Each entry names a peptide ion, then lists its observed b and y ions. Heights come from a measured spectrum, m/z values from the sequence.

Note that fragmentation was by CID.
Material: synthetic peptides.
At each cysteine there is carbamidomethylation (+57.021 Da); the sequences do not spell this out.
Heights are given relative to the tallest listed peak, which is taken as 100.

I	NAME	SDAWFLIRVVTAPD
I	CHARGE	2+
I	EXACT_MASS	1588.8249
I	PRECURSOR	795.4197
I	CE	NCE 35
231.098=22 "y2" | 302.135=11 "y3" | 403.182=11 "y4" | 460.183=3 "b4"
492.298=1 "y9++" | 495.264=2 "b8++" | 502.251=4 "y5" | 544.798=2 "b9++"
565.832=4 "y10++" | 594.332=4 "b10++" | 601.319=5 "y6" | 607.251=6 "b5"
644.856=8 "b11++" | 658.872=6 "y11++" | 680.375=30 "b12++" | 694.390=5 "y12++"
720.335=18 "b6" | 728.901=51 "b13++" | 751.904=19 "y13++" | 757.420=20 "y7"
833.419=5 "b7" | 870.504=6 "y8" | 983.588=7 "y9" | 989.520=8 "b8"
1088.589=10 "b9" | 1130.657=5 "y10" | 1187.657=55 "b10" | 1288.705=31 "b11"
1359.742=100 "b12"
END

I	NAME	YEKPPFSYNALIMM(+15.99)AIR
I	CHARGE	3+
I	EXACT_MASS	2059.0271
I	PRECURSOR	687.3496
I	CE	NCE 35
259.634=1 "b4++" | 288.203=14 "y2" | 293.113=8 "b2" | 319.162=4 "y5++"
359.240=12 "y3" | 375.704=9 "y6++" | 421.208=12 "b3" | 425.211=2 "b7++"
432.246=8 "y7++" | 467.764=2 "y8++" | 506.276=25 "y4" | 518.261=2 "b4"
524.786=2 "y9++" | 563.764=7 "b9++" | 599.282=24 "b10++" | 606.317=5 "y10++"
615.314=2 "b5" | 637.316=100 "y5" | 649.833=2 "y11++" | 655.824=20 "b11++"
712.366=18 "b12++" | 750.400=88 "y6" | 762.382=3 "b6" | 771.894=1 "y13++"
777.887=8 "b13++" | 820.420=15 "y14++" | 849.414=4 "b7" | 851.404=5 "b14++"
863.484=34 "y7" | 884.468=18 "y15++" | 886.923=25 "b15++" | 934.521=13 "y8"
943.465=38 "b16++" | 1012.477=5 "b8" | 1048.564=3 "y9" | 1126.520=3 "b9"
1197.557=7 "b10" | 1310.642=4 "b11" | 1423.726=1 "b12"
END

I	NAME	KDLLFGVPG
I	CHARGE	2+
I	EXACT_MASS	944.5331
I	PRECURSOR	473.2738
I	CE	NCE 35
173.092=46 "y2" | 329.182=2 "y4" | 435.758=4 "b8++" | 617.366=7 "b5"
773.456=100 "b7"
END

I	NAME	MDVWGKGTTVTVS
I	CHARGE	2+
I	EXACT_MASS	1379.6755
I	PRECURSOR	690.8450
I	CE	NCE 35
205.118=3 "y2" | 247.075=8 "b2" | 306.166=16 "y3" | 346.143=22 "b3"
405.234=3 "y4" | 488.731=5 "b9++" | 506.282=11 "y5" | 518.277=3 "y10++"
532.222=32 "b4" | 538.266=8 "b10++" | 567.811=14 "y11++" | 589.244=73 "b5"
607.330=8 "y6" | 625.325=19 "y12++" | 638.324=65 "b12++" | 664.351=8 "y7"
717.339=46 "b6" | 792.446=5 "y8" | 849.468=38 "y9" | 875.408=16 "b8"
976.456=14 "b9" | 1035.547=27 "y10" | 1075.524=100 "b10" | 1134.615=5 "y11"
1176.572=38 "b11"
END

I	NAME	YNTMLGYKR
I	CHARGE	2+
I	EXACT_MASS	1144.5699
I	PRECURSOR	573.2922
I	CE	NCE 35
175.119=7 "y1" | 262.153=1 "y4++" | 278.114=32 "b2" | 303.214=9 "y2"
318.695=5 "y5++" | 379.161=22 "b3" | 384.215=3 "y6++" | 434.739=45 "y7++"
466.277=13 "y3" | 486.236=1 "b8++" | 491.761=52 "y8++" | 510.202=8 "b4"
523.299=100 "y4" | 623.286=7 "b5" | 636.383=82 "y5" | 767.423=60 "y6"
843.371=3 "b7" | 868.471=84 "y7" | 971.466=3 "b8" | 982.514=7 "y8"
END

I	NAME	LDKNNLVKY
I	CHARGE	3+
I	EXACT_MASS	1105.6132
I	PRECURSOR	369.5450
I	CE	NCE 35
182.081=7 "y1" | 205.126=1 "y3++" | 229.118=7 "b2" | 261.668=6 "y4++"
293.153=5 "b5++" | 310.176=9 "y2" | 318.689=5 "y5++" | 349.695=27 "b6++"
409.245=78 "y3" | 439.758=20 "y7++" | 463.277=2 "b8++" | 471.256=2 "b4"
497.272=100 "y8++" | 522.329=4 "y4" | 585.299=11 "b5" | 698.383=1 "b6"
797.452=1 "b7"
END

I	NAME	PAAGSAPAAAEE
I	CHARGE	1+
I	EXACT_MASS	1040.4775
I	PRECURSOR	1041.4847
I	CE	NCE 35
297.156=2 "b4" | 348.140=1 "y3" | 384.188=4 "b5" | 419.177=2 "y4"
455.225=8 "b6" | 490.214=1 "y5" | 552.278=3 "b7" | 587.267=100 "y6"
623.315=10 "b8" | 658.304=16 "y7" | 694.352=32 "b9" | 745.336=3 "y8"
765.389=39 "b10" | 802.358=9 "y9" | 873.395=17 "y10" | 894.432=73 "b11"
944.432=1 "y11"
END

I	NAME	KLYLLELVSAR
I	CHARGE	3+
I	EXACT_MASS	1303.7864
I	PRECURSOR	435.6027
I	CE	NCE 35
175.119=8 "y1" | 216.632=13 "y4++" | 246.156=16 "y2" | 273.174=33 "y5++"
316.213=10 "b5++" | 333.188=100 "y3" | 337.695=10 "y6++" | 380.734=32 "b6++"
394.237=2 "y7++" | 405.250=2 "b3" | 432.257=9 "y4" | 486.810=81 "b8++"
518.334=17 "b4" | 530.326=18 "b9++" | 545.341=30 "y5" | 631.418=21 "b5"
674.383=7 "y6" | 760.460=58 "b6" | 873.544=22 "b7"
END

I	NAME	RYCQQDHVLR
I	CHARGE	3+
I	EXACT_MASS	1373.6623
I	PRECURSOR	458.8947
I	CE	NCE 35
175.119=25 "y1" | 240.605=13 "b3++" | 262.669=79 "y4++" | 288.203=54 "y2"
304.634=16 "b4++" | 320.172=32 "b2" | 368.663=7 "b5++" | 384.212=2 "y6++"
387.271=100 "y3" | 426.177=10 "b6++" | 448.241=13 "y7++" | 480.202=75 "b3"
494.706=54 "b7++" | 524.330=85 "y4" | 528.256=12 "y8++" | 544.241=38 "b8++"
600.783=25 "b9++" | 608.261=38 "b4" | 609.788=28 "y9++" | 639.357=55 "y5"
736.320=15 "b5" | 767.416=12 "y6" | 851.346=53 "b6" | 895.474=2 "y7"
988.405=2 "b7" | 1055.505=1 "y8"
END

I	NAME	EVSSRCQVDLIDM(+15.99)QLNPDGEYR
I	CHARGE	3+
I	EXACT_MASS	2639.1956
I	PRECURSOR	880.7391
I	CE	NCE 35
338.182=8 "y2" | 368.667=2 "y6++" | 467.225=2 "y3" | 473.724=1 "b8++"
524.246=10 "y4" | 531.238=2 "b9++" | 546.259=1 "y9++" | 559.283=3 "b5"
587.780=4 "b10++" | 619.777=6 "y10++" | 639.273=4 "y5" | 644.322=7 "b11++"
677.291=8 "y11++" | 701.835=4 "b12++" | 719.314=5 "b6" | 733.833=6 "y12++"
736.326=100 "y6" | 775.353=8 "b13++" | 790.375=7 "y13++" | 839.382=32 "b14++"
847.373=6 "b7" | 847.888=9 "y14++" | 850.369=71 "y7" | 895.924=30 "b15++"
897.422=16 "y15++" | 946.441=14 "b8" | 952.946=89 "b16++" | 961.452=2 "y16++"
963.453=18 "y8" | 1001.472=4 "b17++" | 1041.467=3 "y17++" | 1058.985=3 "b18++"
1061.468=7 "b9" | 1087.496=5 "b19++" | 1091.512=6 "y9" | 1119.518=2 "y18++"
1152.018=24 "b20++" | 1163.034=4 "y19++" | 1174.552=8 "b10" | 1206.550=4 "y20++"
1233.549=13 "b21++" | 1238.547=4 "y10" | 1256.084=1 "y21++" | 1287.636=14 "b11"
1353.574=9 "y11" | 1402.663=4 "b12"
END

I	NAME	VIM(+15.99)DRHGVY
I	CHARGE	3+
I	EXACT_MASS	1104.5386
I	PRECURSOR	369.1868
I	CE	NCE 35
182.081=23 "y1" | 213.160=8 "b2" | 281.150=1 "y2" | 316.165=6 "b5++"
338.171=2 "y3" | 360.195=17 "b3" | 384.695=3 "b6++" | 413.205=16 "b7++"
447.200=100 "y7++" | 462.740=71 "b8++" | 475.222=2 "b4" | 503.742=79 "y8++"
END

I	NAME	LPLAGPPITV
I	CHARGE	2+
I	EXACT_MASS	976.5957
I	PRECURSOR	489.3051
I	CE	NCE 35
211.144=14 "b2" | 219.134=37 "y2" | 324.228=2 "b3" | 395.265=3 "b4"
452.287=100 "b5" | 526.324=2 "y5" | 583.345=2 "y6" | 646.392=2 "b7"
654.382=3 "y7" | 759.476=93 "b8" | 767.466=3 "y8" | 860.524=26 "b9"
END